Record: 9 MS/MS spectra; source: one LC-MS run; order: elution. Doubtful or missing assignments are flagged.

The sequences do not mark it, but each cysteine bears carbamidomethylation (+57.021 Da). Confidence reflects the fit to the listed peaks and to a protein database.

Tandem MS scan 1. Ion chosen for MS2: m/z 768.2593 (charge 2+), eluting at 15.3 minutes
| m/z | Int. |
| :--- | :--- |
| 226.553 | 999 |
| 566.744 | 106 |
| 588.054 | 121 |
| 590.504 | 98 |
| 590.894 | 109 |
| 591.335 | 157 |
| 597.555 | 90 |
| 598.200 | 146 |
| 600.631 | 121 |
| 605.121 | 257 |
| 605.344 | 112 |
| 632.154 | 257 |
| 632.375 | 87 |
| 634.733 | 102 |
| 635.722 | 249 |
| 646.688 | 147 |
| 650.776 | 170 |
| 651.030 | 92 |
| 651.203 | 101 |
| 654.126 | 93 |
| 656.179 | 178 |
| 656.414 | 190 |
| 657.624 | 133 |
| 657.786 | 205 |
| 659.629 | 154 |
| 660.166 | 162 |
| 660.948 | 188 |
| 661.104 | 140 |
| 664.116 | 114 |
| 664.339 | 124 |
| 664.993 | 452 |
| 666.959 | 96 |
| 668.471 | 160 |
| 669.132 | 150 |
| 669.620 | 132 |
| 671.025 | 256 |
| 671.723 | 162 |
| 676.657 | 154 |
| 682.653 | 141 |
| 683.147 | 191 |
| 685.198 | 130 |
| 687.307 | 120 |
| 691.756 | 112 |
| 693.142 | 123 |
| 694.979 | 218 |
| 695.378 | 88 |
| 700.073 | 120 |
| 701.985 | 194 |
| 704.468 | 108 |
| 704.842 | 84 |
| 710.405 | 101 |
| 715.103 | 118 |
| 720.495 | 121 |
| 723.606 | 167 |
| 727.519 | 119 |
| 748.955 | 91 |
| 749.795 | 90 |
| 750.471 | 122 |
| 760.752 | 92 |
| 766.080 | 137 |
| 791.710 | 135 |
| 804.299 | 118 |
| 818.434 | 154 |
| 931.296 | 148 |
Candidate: none found

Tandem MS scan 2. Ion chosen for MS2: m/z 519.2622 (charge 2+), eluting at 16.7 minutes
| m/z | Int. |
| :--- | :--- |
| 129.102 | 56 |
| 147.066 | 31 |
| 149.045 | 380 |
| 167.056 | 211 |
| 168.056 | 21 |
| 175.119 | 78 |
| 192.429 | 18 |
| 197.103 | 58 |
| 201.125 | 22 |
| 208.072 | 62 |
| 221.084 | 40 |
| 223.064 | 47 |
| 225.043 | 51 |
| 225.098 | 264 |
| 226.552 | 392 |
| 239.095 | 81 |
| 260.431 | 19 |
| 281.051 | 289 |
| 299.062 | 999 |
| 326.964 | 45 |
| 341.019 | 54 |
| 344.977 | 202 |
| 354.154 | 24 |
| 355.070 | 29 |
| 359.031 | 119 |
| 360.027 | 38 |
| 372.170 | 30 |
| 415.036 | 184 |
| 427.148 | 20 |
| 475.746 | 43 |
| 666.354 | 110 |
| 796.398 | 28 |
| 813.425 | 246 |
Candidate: SHFSEFKR
Estimated confidence: 0.80
Matched peaks: y1 = 175.119, a2 = 197.103, b2 = 225.098, b3-H2O = 354.154, b3 = 372.170, y7++ = 475.746, y5 = 666.354, y6-NH3 = 796.398, y6 = 813.425

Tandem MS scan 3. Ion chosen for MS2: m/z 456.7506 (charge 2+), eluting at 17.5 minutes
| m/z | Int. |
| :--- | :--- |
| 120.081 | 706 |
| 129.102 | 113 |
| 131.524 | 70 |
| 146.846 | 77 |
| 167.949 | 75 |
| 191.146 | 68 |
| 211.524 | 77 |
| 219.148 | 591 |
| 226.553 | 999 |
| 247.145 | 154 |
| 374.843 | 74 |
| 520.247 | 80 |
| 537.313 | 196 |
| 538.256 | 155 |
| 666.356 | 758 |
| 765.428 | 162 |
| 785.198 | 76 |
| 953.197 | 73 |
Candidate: FVEAYRK
Estimated confidence: 0.75
Matched peaks: immonium F = 120.081, y1-H2O = 129.102, a2 = 219.148, b2 = 247.145, int EAYR = 520.247, y4 = 537.313, y5 = 666.356, y6 = 765.428

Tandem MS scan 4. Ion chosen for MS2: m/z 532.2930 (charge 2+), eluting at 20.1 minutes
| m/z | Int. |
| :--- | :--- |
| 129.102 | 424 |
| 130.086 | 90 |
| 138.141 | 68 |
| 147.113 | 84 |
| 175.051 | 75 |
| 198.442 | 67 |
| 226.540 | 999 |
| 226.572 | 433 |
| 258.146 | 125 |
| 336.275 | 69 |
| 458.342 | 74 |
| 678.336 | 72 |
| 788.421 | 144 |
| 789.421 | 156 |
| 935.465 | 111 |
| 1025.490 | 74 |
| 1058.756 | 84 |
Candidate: KFGEEVVQK
Estimated confidence: 0.95
Modifications: none; Precursor error: +0.5 ppm; Order not shown by the fragments: G3-V7
Matched peaks: y1-H2O = 129.102, y1-NH3 = 130.086, y1 = 147.113, y2-NH3 = 258.146, y7 = 788.421, b7 = 789.421, y8 = 935.465

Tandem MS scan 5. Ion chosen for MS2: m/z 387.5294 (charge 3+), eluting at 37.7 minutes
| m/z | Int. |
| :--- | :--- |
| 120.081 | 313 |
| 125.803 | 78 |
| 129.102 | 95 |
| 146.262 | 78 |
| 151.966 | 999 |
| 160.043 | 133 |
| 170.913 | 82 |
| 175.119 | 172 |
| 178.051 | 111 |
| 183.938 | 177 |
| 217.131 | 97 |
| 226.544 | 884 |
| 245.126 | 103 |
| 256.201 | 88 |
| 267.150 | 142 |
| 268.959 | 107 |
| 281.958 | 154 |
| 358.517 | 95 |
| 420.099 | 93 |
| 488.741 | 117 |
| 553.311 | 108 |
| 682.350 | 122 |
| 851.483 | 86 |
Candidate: SPFFESYKR
Estimated confidence: 0.90
Modifications: none; Precursor error: +0.1 ppm; Order not shown by the fragments: S6-K8
Matched peaks: immonium F = 120.081, y1 = 175.119, y8+++ = 358.517, y7++ = 488.741, y4 = 553.311, y5 = 682.350

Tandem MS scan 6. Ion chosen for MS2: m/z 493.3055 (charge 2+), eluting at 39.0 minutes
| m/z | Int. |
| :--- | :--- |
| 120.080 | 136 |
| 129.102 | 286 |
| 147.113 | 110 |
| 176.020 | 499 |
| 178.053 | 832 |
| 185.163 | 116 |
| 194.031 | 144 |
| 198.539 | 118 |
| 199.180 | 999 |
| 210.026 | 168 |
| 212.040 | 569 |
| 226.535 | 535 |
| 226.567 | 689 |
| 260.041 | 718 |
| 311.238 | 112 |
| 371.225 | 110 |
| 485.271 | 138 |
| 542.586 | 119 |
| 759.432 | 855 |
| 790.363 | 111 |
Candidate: unidentified

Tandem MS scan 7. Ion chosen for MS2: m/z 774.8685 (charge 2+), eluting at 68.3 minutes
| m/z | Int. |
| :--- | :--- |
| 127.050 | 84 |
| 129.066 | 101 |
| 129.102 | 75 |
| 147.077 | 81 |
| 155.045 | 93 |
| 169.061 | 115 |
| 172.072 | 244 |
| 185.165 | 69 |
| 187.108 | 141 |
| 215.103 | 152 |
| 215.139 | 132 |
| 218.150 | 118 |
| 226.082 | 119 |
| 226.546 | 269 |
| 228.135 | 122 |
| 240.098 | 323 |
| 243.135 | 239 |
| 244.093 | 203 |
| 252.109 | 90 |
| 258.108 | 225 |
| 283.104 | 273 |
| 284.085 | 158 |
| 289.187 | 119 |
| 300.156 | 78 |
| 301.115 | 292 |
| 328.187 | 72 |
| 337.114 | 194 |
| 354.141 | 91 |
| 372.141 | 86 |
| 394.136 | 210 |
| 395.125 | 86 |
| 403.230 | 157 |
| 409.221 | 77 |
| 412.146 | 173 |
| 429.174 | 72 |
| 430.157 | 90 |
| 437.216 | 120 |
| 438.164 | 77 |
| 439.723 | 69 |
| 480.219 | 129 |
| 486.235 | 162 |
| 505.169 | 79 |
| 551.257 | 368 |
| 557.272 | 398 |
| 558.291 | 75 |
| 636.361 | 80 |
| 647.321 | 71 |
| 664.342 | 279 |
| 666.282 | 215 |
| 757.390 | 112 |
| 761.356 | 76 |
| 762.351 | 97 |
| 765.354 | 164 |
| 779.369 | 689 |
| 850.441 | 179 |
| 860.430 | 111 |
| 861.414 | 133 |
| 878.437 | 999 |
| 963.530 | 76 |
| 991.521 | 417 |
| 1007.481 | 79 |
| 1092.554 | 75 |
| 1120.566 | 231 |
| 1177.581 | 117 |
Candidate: unknown

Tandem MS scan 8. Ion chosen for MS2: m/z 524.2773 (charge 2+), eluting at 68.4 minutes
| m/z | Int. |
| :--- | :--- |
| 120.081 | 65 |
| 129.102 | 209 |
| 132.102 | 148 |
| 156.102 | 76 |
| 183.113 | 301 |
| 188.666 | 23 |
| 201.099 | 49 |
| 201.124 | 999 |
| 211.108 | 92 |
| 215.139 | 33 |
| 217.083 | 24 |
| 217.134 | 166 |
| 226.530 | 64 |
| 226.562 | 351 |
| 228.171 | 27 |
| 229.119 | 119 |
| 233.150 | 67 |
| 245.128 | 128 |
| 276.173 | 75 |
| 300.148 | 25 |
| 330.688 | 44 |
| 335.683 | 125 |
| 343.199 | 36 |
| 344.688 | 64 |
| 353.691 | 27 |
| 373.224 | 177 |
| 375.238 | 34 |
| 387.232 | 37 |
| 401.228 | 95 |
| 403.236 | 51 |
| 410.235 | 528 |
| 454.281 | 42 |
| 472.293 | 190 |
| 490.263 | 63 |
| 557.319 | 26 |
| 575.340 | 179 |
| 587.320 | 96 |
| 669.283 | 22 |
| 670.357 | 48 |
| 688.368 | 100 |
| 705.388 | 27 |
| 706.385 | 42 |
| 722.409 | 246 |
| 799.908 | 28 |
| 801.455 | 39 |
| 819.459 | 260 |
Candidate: ISPYPISDR
Estimated confidence: 0.45
Matched peaks: b2-H2O = 183.113, b2 = 201.124, y4 = 490.263, y5 = 587.320

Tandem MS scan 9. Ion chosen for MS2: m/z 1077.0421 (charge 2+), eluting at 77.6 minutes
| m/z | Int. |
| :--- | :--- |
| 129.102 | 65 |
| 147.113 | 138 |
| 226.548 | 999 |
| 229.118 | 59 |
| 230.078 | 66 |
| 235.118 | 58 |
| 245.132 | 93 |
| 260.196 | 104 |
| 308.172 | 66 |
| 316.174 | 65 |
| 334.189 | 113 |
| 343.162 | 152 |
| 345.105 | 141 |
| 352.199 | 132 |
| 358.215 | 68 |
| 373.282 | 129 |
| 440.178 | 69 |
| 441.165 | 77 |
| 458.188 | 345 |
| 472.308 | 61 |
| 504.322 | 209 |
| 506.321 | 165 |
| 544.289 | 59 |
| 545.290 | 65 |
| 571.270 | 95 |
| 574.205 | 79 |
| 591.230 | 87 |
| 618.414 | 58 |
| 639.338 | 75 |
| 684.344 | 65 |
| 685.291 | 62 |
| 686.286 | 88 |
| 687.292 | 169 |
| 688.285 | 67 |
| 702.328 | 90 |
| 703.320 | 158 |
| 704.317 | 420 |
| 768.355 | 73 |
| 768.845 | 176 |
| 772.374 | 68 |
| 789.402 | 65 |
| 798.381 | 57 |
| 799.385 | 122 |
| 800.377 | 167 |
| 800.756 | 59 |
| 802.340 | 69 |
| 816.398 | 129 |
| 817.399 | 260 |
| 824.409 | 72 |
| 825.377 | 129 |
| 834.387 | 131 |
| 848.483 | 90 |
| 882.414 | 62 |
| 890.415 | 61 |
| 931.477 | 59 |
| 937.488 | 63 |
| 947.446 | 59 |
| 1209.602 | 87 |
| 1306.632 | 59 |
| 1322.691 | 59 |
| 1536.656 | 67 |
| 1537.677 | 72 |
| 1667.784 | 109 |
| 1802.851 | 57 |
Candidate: unidentified

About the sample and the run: Sample source (organism): Fervidobacterium changbaicum. Peptides were produced with trypsin as the protease. Spectra from Orbitrap Exploris 480.